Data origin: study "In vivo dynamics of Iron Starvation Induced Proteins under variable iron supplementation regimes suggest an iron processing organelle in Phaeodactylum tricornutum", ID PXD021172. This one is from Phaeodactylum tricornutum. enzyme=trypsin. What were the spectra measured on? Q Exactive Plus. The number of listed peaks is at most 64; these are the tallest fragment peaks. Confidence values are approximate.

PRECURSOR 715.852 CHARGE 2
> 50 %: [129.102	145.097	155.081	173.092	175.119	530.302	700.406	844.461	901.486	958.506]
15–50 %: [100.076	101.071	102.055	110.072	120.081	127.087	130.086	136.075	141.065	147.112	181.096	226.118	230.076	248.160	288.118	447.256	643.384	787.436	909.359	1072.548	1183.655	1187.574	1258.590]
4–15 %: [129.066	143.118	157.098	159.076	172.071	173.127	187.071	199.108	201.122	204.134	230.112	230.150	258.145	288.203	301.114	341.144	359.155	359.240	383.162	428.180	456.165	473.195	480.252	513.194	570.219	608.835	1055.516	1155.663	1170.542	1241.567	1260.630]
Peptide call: ATADNGGGSGLGNAIR (firm)
Mods: none | Chemical formula: C56H95N21O23 | Cleavages seen: 13 of 15 | Source protein: SAP domain-containing protein (PHATRDRAFT_43037, B7FQE7) | Species: Phaeodactylum tricornutum | Precursor neutral mass: 1429.689 Da | Order taken from the database: A1-T2, G12-N13
Marked peaks:
175.12	y_1
288.20	y_2
359.24	y_3
530.30	y_5
643.38	y_6
700.41	y_7
787.44	y_8
844.46	y_9
901.49	y_10
958.51	y_11
1072.55	y_12
1187.57	y_13
173.09	b_2
359.16	b_4
473.20	b_5
1055.52	y_12-NH3
1170.54	y_13-NH3
155.08	b_2-H2O
226.12	b_3-H2O
341.14	b_4-H2O
456.17	b_5-NH3
513.19	b_6-NH3
570.22	b_7-NH3
145.10	a_2
159.08	AD-CO internal
172.07	NG internal
187.07	AD internal
230.08	DN internal
258.15	SGL internal
288.12	TAD internal
301.11	ADN internal